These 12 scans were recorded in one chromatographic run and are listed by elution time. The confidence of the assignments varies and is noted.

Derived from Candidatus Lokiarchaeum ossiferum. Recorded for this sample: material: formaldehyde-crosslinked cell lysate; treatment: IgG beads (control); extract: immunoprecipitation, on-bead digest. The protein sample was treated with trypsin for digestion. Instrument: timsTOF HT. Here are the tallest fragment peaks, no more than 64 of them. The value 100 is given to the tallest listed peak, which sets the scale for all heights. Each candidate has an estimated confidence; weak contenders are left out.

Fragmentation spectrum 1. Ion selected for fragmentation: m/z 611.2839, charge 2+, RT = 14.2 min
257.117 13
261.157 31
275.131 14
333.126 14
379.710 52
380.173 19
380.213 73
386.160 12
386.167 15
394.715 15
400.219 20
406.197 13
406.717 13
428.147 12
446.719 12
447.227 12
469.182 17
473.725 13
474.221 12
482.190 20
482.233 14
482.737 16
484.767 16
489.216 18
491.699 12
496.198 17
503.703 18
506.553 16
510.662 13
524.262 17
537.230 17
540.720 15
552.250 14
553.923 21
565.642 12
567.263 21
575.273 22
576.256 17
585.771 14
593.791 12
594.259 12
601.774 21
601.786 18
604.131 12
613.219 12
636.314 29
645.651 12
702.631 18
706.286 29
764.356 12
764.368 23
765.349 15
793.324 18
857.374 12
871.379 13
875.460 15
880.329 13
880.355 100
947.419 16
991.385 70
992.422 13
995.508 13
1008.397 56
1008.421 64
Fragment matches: 706.29 (y6), 793.32 (y7 +S), 880.36 (y8 +S), 1008.42 (y9 +Q), 991.39 (y9-NH3), 496.20 (y9-NH3^2+), 552.25 (y10-H2O^2+), 601.79 (precursor-H2O^2+)
Peptide call: VLQSSDEGEEK selected as M+1
Certainty: fair
Observed mass: 1220.553 Da (M+1 peak)

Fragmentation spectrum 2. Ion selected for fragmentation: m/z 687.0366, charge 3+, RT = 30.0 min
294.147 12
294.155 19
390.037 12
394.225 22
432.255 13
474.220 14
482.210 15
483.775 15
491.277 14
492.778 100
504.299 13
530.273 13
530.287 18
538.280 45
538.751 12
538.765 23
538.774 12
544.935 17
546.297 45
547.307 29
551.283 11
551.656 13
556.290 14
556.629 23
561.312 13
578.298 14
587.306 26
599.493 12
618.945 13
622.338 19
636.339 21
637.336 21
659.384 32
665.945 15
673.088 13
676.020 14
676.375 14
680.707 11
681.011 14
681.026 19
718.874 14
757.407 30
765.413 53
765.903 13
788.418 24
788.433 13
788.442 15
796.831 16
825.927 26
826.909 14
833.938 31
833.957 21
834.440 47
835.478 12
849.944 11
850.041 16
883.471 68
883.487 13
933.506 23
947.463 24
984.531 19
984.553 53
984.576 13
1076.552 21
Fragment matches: 432.26 (y4), 546.30 (y6 +GG), 659.38 (y7 +I), 788.43 (y8 +E), 984.55 (y10 +PV), 492.78 (y10^2+), 765.41 (y16^2+), 833.94 (y17^2+ +H), 883.47 (y18^2+ +V), 622.34 (y19^3+ +V), 294.16 (b3 +GHV), 530.29 (b5 +VH), 587.31 (b6 +G), 947.46 (b10), 474.22 (b10^2+), 538.28 (b11^2+ +K), 636.34 (b13^2+ +PV), 757.41 (b15^2+ +EI), 483.78 (y10-H2O^2+), 578.30 (b12-NH3^2+), 681.03 (precursor-H2O^3+), 834.44 (y17^2+ isotope)
Peptide call: GHVVHGVCTGKPVEIGGSLGR
Certainty: firm
Elemental formula: C88H147N29O26S
Precursor mass error: +4.2 ppm
Cleavages seen: 11 of 20
Observed mass: 2058.088 Da

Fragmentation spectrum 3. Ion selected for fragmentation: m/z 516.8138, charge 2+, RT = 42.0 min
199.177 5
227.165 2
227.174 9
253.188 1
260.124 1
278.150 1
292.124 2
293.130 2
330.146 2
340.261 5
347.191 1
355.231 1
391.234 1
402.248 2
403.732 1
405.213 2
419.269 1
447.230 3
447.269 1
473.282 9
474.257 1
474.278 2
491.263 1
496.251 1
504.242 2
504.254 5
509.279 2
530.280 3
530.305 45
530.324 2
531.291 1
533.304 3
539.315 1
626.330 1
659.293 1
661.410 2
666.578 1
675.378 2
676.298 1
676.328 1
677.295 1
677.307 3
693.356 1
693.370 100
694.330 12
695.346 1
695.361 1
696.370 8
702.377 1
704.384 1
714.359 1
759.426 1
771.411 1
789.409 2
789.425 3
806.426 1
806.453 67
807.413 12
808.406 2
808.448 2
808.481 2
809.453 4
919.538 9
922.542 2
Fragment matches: 402.25 (y3 +LNR), 473.28 (y4 +A), 530.31 (y5 +G), 693.37 (y6 +Y), 347.19 (y6^2+), 806.45 (y7 +I), 403.73 (y7^2+), 919.54 (y8 +L), 227.17 (b2 +LL), 340.26 (b3 +I), 789.43 (y7-NH3), 199.18 (a2), 405.21 (internal-IYGA)
Peptide call: LLIYGALNR
Certainty: fair
Observed mass: 1031.613 Da

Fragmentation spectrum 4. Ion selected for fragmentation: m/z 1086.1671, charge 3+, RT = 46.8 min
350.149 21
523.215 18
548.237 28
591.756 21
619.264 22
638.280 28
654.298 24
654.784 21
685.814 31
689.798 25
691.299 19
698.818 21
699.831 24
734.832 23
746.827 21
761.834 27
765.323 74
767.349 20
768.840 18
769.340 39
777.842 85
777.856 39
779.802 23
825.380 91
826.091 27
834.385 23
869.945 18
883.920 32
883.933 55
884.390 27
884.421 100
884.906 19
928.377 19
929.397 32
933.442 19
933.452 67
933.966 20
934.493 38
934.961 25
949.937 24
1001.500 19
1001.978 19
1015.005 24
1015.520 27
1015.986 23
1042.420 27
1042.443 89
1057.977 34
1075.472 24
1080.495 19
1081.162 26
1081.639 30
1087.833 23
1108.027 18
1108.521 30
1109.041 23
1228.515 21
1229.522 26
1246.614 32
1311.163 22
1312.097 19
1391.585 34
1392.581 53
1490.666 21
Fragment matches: 765.32 (y6), 1042.44 (y8 +NY), 1228.52 (y9 +W), 1391.59 (y10 +Y), 1490.67 (y11 +V), 698.82 (b14^2+), 777.84 (b16^2+ +AS), 834.39 (b17^2+ +I), 883.92 (b18^2+ +V), 933.45 (b19^2+ +V), 1108.03 (b21^2+ +YW), 619.26 (y5-H2O), 689.80 (b14-H2O^2+), 768.84 (b16-H2O^2+), 825.38 (b17-H2O^2+), 1080.50 (precursor-NH3^3+), 1108.52 (b21^2+ isotope), 1229.52 (y9 isotope), 1392.58 (y10 isotope)
Peptide call: LTAHHC[Carbamidomethyl]GMGTASTAASIVVYWNYQNSTC[Carbamidomethyl]R
Certainty: good
Elemental formula: C138H210N42O44S3
Precursor mass error: +4.5 ppm
Cleavages seen: 8 of 28
Observed mass: 3255.479 Da

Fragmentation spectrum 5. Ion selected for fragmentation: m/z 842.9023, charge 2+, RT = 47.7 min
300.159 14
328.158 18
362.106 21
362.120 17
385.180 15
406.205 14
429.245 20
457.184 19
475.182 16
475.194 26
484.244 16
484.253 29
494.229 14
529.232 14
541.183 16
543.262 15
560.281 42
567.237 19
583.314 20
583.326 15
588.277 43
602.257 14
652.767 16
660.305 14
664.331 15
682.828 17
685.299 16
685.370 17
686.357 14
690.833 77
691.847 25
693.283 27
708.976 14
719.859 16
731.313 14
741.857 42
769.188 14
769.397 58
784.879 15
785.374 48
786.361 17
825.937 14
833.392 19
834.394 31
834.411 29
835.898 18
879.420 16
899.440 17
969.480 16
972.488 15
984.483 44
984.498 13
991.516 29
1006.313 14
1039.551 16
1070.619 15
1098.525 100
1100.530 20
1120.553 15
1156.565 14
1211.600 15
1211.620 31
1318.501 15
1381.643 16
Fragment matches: 785.37 (y6), 969.48 (y8 +AL), 690.83 (y12^2+), 784.88 (y14^2+ +ST), 529.23 (b5), 833.39 (precursor-NH3^2+)
Peptide call: NSTPENAALMQTFMK selected as M+2
Certainty: tentative
Observed mass: 1683.790 Da (M+2 peak)

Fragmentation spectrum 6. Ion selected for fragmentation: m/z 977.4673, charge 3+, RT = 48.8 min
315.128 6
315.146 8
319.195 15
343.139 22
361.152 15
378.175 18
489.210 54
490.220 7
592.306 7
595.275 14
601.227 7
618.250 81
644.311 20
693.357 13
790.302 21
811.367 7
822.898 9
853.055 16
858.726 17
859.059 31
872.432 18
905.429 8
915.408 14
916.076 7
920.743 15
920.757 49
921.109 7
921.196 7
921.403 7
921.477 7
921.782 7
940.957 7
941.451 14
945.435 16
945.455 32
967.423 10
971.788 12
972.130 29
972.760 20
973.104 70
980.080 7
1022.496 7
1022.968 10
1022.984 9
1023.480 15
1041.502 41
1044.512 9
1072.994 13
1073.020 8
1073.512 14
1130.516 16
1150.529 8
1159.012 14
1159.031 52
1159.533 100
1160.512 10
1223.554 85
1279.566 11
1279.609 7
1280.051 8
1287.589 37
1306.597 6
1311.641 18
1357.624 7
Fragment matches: 319.20 (y3 +TAK), 592.31 (y5 +C[Carbamidomethyl]L), 693.36 (y6 +T), 1041.50 (y9 +GQY), 1311.64 (y12 +GNV), 921.48 (y17^2+), 1287.59 (b11), 644.31 (b11^2+), 945.46 (b17^2+), 1306.60 (b23^2+), 1023.48 (y9-H2O), 971.79 (precursor-NH3^3+), 972.13 (precursor-NH3^3+ isotope)
Peptide call: NMKPEEC[Carbamidomethyl]TVVVQGFGNVGQYTC[Carbamidomethyl]LTAK
Certainty: fair
Observed mass: 2929.380 Da

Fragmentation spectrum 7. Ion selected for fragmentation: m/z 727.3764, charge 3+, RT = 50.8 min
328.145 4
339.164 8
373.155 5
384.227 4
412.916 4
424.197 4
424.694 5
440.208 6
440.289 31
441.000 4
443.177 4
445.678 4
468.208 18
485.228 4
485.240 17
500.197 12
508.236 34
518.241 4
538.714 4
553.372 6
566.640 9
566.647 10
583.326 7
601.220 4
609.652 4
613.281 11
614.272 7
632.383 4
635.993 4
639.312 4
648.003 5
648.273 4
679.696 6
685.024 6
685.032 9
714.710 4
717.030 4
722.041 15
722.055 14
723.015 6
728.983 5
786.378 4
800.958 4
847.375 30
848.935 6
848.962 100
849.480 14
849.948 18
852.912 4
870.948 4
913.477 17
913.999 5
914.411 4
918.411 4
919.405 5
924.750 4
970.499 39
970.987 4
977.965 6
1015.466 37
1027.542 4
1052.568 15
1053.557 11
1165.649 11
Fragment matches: 847.38 (y8), 918.41 (y9 +A), 1015.47 (y10 +P), 508.24 (y10^2+), 440.29 (b4), 553.37 (b5 +I), 1052.57 (b10), 1165.65 (b11 +I), 613.28 (y12-H2O^2+), 384.23 (internal-NVIG), 443.18 (internal-PETD)
Peptide call: IINVIGPETDIPAPDMNTGGR
Certainty: good
Elemental formula: C93H154N26O32S
Precursor mass error: +6.0 ppm
Cleavages seen: 6 of 20
Observed mass: 2179.107 Da

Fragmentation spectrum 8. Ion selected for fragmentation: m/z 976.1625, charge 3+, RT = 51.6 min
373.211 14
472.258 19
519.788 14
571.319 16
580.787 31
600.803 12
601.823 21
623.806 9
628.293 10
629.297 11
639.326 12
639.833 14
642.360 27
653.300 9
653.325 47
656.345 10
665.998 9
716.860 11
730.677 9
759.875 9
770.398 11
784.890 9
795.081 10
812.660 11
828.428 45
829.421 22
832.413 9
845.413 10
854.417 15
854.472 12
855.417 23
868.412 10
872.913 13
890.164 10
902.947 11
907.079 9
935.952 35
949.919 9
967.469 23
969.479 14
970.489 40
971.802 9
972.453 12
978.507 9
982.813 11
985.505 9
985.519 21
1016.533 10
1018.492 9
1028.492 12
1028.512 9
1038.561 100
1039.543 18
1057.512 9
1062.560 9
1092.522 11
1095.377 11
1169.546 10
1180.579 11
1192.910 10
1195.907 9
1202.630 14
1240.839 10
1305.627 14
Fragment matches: 828.43 (y7), 1038.56 (y9 +PL), 519.79 (y9^2+), 1028.51 (y18^2+), 1092.52 (y19^2+ +Q), 472.26 (b4), 571.32 (b5 +V), 642.36 (b6 +A), 985.51 (b9 +TQN), 970.49 (precursor-NH3^3+)
Peptide call: PFQVVATQNPVEQEGTYPLPEAQLDR
Certainty: good
Elemental formula: C130H200N34O43
Precursor mass error: +5.1 ppm
Cleavages seen: 8 of 25
Observed mass: 2925.466 Da

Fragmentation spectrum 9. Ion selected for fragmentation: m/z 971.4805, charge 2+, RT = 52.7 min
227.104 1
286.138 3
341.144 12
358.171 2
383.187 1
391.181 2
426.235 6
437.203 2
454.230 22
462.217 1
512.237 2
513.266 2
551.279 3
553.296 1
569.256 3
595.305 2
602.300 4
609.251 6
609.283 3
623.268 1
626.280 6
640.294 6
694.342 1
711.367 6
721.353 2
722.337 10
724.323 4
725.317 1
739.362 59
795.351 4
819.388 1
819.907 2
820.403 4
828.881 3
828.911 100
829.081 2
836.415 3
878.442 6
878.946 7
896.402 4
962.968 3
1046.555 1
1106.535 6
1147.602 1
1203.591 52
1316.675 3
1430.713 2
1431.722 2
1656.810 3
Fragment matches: 391.18 (y3 +EDK), 462.22 (y4 +A), 609.28 (y5 +F), 724.32 (y6 +D), 795.35 (y7 +A), 896.40 (y8 +T), 1106.54 (y10 +PL), 1203.59 (y11 +P), 602.30 (y11^2+), 1316.68 (y12 +L), 1430.71 (y13 +N), 1656.81 (y15 +PE), 828.91 (y15^2+), 878.44 (y16^2+ +V), 286.14 (b3 +DAV), 383.19 (b4 +P), 512.24 (b5 +E), 626.28 (b6 +N), 739.36 (b7 +L), 836.42 (b8 +P), 1046.56 (b10 +PL), 1147.60 (b11 +T), 819.91 (y15-H2O^2+), 820.40 (y15-NH3^2+), 609.25 (b6-NH3), 721.35 (b7-H2O), 722.34 (b7-NH3), 819.39 (b8-NH3), 711.37 (a7), 962.97 (precursor-NH3^2+), 227.10 (internal-PE), 341.14 (internal-PEN), 454.23 (internal-PENL), 551.28 (internal-PENLP), 595.31 (internal-PPLTAD), 878.95 (y16^2+ isotope), 1431.72 (y13 isotope)
Peptide call: DAVPENLPPLTADFAEDK
Certainty: fair
Observed mass: 1940.946 Da

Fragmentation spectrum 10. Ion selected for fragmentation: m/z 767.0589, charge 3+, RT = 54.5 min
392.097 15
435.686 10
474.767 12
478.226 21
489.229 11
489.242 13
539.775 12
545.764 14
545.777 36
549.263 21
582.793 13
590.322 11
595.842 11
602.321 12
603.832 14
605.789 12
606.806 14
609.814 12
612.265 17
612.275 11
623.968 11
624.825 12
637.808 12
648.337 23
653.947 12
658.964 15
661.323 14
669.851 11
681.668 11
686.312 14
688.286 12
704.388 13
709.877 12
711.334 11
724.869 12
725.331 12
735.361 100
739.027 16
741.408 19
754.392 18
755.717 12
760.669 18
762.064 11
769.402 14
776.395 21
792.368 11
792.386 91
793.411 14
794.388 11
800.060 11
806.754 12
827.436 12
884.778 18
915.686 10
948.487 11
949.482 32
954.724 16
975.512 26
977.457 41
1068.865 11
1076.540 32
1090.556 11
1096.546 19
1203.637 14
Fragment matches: 478.23 (y4), 549.26 (y5 +A), 648.34 (y6 +V), 735.36 (y7 +S), 792.39 (y8 +G), 948.49 (y10 +GV), 977.46 (b9), 489.23 (b9^2+), 1090.56 (b10 +L), 545.78 (b10^2+), 1203.64 (b11 +I), 602.32 (b11^2+), 949.48 (y10 isotope)
Peptide call: AYKAEDAEVLIFGVGSVASESR selected as M+1
Certainty: good
Elemental formula: C101H160N26O35
Cleavages seen: 9 of 21
Observed mass: 2298.155 Da (M+1 peak)

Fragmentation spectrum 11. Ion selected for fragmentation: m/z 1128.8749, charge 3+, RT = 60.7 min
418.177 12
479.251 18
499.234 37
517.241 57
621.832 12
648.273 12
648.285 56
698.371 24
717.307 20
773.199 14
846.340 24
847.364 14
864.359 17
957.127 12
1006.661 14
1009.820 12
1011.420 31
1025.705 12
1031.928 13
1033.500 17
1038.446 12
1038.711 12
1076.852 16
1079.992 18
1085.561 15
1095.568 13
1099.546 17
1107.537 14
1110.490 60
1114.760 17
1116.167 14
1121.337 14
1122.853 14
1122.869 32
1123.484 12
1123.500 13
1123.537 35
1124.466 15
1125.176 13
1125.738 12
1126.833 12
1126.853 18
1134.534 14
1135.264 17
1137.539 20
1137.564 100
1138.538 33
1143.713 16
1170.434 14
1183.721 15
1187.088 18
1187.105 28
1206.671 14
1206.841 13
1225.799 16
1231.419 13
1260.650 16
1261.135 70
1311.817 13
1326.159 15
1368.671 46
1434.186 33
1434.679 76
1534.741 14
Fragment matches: 1085.56 (y10), 698.37 (y13^2+ +PGR), 1137.56 (y21^2+), 1187.11 (y22^2+ +V), 1368.67 (y25^2+ +SEF), 1434.19 (y26^2+ +M), 418.18 (b4), 517.24 (b5 +V), 648.29 (b6 +M), 864.36 (b8 +SE), 1011.42 (b9 +F), 1110.49 (b10 +V), 499.23 (b5-H2O), 717.31 (b7-H2O), 846.34 (b8-H2O), 1122.87 (precursor-NH3^3+), 1434.68 (y26^2+ isotope)
Peptide call: GVC[Carbamidomethyl]TVMSEFVPIASSM[Oxidation]FEPGRPGEDSIQLAR selected as M+1
Certainty: fair
Alternative assignments: GVC[Carbamidomethyl]TVMSEFVP[Oxidation]IASSMFEPGRPGEDSIQLAR selected as M+1, speculative; GVC[Carbamidomethyl]TVMSEFVPIASSMFEP[Oxidation]GRPGEDSIQLAR selected as M+1, speculative
Observed mass: 3383.603 Da (M+1 peak)

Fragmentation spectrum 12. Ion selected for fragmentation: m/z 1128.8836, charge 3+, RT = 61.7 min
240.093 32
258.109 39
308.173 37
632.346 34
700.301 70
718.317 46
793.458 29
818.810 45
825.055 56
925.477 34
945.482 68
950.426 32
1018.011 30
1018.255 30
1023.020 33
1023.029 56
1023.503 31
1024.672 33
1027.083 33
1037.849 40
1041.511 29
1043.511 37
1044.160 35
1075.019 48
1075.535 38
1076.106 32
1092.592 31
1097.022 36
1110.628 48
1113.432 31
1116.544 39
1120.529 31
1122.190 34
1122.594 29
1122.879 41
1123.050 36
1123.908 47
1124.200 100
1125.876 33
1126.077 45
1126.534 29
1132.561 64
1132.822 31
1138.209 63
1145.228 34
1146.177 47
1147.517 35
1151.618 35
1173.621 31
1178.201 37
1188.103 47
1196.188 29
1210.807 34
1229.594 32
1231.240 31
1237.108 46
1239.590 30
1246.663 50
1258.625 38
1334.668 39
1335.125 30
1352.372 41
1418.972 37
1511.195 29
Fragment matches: 1018.01 (y17^2+), 1075.02 (y18^2+ +N), 1188.10 (y20^2+ +IL), 258.11 (b2 +EQ), 718.32 (b6), 1239.59 (b20^2+), 1173.62 (y10-H2O), 1123.05 (y19-NH3^2+), 700.30 (b6-H2O), 1511.20 (b25-NH3^2+), 1122.88 (precursor-H2O^3+)
Peptide call: EQQNAFYEILNM[Oxidation]PNLNEEQRN[Deamidated]GFIQSLK
Certainty: speculative
Alternative assignments: EQQNAFYEILNM[Oxidation]PNLNEEQRNGFIQ[Deamidated]SLK, speculative; EQQNAFYEILNM[Oxidation]PN[Deamidated]LNEEQRNGFIQSLK, speculative
Observed mass: 3383.629 Da